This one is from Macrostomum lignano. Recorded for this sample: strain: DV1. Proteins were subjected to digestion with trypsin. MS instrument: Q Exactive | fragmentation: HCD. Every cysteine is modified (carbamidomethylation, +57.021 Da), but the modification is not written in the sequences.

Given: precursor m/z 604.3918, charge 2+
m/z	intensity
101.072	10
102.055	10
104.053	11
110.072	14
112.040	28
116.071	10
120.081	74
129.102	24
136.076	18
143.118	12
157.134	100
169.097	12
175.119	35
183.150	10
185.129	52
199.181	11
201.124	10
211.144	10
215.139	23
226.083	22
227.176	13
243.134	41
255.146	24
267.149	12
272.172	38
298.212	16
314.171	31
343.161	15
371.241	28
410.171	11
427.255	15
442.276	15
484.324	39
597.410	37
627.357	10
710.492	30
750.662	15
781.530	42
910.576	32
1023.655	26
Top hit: AILEALLLVPR
Confidence: 0.99
Elemental formula: C57H102N14O14
Mass error: -0.8 ppm
Explained intensity: 65%
Cleavages seen: 9 of 10
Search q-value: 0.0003
Annotated peaks:
102.055: immonium E
157.134: a2
175.119: y1
185.129: b2
199.181: IL-CO internal
215.139: LE-CO internal
227.176: IL internal
243.134: LE internal
255.146: y2-NH3
272.172: y2
298.212: b3
314.171: LEA internal
371.241: y3
427.255: b4
484.324: y4
597.410: y5
710.492: y6
781.530: y7
910.576: y8
1023.655: y9